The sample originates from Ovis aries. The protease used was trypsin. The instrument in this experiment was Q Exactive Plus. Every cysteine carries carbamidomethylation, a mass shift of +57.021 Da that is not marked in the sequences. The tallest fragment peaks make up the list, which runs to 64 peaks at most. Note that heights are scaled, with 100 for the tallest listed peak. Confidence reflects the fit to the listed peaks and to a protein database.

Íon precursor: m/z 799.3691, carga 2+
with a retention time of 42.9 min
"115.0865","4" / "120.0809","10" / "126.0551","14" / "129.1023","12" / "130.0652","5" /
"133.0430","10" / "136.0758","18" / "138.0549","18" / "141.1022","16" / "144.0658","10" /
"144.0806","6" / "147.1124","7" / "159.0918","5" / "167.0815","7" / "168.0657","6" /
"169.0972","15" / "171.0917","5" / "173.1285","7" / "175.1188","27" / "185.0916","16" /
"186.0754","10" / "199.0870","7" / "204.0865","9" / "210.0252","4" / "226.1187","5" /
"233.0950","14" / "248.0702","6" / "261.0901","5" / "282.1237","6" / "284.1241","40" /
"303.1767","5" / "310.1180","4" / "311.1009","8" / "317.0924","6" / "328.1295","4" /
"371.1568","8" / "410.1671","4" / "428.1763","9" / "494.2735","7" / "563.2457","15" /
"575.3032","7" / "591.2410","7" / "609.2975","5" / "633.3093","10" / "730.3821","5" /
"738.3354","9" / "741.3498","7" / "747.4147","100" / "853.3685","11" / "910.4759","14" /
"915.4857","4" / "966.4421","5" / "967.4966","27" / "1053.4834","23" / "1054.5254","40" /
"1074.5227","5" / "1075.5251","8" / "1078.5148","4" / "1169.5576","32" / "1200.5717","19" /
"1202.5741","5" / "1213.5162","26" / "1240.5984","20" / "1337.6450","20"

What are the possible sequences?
{"EMPADSGYPAYLGAR": "99%"}

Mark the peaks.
{"y7": 747.41, "internal PAD": 284.12, "y10": 1054.53, "y11": 1169.56, "y1": 175.12, "y9": 967.50, "y12": 1240.60, "y13": 1337.65, "Y immonium": 136.08, "internal PA-CO": 141.10, "internal PA": 169.10, "a2": 233.10, "y8": 910.48, "internal PADSG": 428.18, "internal PADS": 371.16, "internal PADSGY": 591.24, "y7-NH3": 730.38, "y3": 303.18, "b2": 261.09}

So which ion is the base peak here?
m/z 747.4147 = y7; the last 7 residues (PAYLGAR), charge 1+.

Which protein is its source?
ATPase H+ transporting V1 subunit A (ATP6V1A, A0AC11DYG0), residues 403 to 417 (shared; other genes: 1).

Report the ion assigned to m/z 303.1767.
What appears at m/z 303.1767 is y3, namely the last 3 residues (GAR), charge 1+.